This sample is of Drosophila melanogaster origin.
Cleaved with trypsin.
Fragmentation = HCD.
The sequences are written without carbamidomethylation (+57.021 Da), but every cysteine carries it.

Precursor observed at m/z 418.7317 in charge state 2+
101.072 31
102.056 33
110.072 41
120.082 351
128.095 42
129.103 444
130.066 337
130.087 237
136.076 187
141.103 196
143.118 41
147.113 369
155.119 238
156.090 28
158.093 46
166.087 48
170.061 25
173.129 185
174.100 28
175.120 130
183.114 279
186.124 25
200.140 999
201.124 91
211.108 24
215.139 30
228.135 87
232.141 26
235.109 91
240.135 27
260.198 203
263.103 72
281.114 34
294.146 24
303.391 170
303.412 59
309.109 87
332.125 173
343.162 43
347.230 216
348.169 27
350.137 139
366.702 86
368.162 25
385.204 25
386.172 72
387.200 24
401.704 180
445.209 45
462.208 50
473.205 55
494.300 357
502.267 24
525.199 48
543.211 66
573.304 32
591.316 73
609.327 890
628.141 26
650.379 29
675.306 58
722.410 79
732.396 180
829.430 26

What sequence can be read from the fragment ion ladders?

Precursor m/z 418.7317, charge 2+, neutral mass 835.449 Da.

y ladder, starting at 19.018 for water plus a proton, read from the C-terminus:
y1 147.113: +128.095 = K
y2 260.198: +113.085 = L/I
y3 347.230: +87.032 = S
y4 494.300: +147.070 = F
y5 609.327: +115.027 = D
y6 722.410: +113.083 = L/I
Delta (MH+ - last y): 114.05 = N

b ions read from the N-terminal end; the starting point is a proton (1.007):
b2 228.135: +227.128 = a mass that would fit A + R, or L/I + N, or Q + V
b3 343.162: +115.027 = D

The spectrum is assigned to NIDFSLK, calculated mass 835.444 Da. The masses do not tell L from I, so that choice is not read from the ladders.

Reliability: firm, 99%
Ion assignments: 120.082 immonium F; 129.103 y1-H2O; 130.087 y1-NH3; 147.113 y1; 173.129 int(SL-CO); 183.114 int(SL-H2O); 200.140 a2; 201.124 int(SL); 211.108 b2-NH3; 228.135 b2; 235.109 int(FS); 260.198 y2; 263.103 int(DF); 332.125 int(DFS-H2O); 343.162 b3; 347.230 y3; 350.137 int(DFS); 473.205 b4-NH3; 494.300 y4; 591.316 y5-H2O; 609.327 y5; 722.410 y6